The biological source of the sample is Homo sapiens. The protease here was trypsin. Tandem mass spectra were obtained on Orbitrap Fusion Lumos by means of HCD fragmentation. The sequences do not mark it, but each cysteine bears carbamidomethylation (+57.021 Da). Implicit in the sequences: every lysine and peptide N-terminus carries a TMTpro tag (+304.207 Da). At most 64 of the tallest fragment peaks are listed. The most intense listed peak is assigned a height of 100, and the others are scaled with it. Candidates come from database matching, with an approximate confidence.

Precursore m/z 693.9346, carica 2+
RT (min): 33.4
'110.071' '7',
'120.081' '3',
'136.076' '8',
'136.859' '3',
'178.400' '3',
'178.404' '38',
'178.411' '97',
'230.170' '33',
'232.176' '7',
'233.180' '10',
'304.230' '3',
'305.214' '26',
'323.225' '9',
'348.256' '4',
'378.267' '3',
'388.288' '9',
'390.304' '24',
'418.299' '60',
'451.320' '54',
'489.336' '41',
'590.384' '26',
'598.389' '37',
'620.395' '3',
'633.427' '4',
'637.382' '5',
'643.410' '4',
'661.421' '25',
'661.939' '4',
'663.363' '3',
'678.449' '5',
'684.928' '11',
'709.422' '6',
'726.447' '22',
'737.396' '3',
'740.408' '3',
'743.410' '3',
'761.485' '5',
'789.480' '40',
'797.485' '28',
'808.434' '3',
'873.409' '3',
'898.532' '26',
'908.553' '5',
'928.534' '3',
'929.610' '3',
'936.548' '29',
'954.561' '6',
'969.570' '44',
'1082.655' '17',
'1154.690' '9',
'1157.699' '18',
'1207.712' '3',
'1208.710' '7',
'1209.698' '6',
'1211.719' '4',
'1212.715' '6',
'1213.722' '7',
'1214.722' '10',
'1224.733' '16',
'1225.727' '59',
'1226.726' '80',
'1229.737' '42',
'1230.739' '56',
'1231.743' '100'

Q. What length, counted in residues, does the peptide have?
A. The peptide has 7 residues.

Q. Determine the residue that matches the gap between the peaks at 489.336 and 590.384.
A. Observed difference: 101.048. Matching residue: threonine (T). Residue mass: 101.048.

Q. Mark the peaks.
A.
451.320 → y1
598.389 → y2
726.447 → y3
797.485 → y4
898.532 → y5
969.570 → y6
418.299 → b1
489.336 → b2
590.384 → b3
661.421 → b4
789.480 → b5
936.548 → b6
709.422 → y3-NH3
643.410 → b4-H2O
390.304 → a1
633.427 → a4
761.485 → a5
908.553 → a6
684.928 → precursor-H2O++
120.081 → imm(F)
305.214 → cleaved tag

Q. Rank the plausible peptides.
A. LATAQFK
Probability: 0.99